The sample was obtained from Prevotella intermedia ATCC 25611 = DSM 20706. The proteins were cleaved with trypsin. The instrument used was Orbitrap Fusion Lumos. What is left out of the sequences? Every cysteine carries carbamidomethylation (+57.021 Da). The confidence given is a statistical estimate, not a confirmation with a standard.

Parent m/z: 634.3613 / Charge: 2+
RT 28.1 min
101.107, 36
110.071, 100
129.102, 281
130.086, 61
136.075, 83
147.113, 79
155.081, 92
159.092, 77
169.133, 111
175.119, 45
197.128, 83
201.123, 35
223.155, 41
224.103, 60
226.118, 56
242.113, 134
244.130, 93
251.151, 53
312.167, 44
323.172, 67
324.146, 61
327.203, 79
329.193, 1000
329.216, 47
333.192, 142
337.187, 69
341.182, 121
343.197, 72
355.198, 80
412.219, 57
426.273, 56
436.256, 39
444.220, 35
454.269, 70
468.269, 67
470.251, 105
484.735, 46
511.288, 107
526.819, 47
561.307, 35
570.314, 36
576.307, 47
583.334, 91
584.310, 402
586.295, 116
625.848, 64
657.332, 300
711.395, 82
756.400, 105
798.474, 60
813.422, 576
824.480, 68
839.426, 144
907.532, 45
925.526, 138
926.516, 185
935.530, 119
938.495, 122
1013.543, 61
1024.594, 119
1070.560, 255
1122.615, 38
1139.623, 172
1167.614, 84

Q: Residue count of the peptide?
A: Number of residues: 10.

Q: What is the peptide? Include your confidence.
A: KDVTLQLHWK
Probability correct: 0.99

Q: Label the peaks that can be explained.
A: {"101.107": "a1", "110.071": "immonium H", "129.102": "y1-18", "130.086": "y1-17", "147.113": "y1", "159.092": "immonium W", "226.118": "b2-18", "244.130": "b2", "333.192": "y2", "343.197": "b3", "468.269": "b8(2+)", "470.251": "y3", "561.307": "b9(2+)", "570.314": "y9(2+)", "583.334": "y4", "625.848": "precursor-17(2+)", "711.395": "y5", "798.474": "b7", "824.480": "y6", "907.532": "a8", "925.526": "y7", "935.530": "b8", "1024.594": "y8", "1139.623": "y9"}

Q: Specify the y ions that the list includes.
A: y1, y2, y3, y4, y5, y6, y7, y8 and y9.

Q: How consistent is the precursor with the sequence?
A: The expected m/z is 634.3615, making the error -0.3 ppm.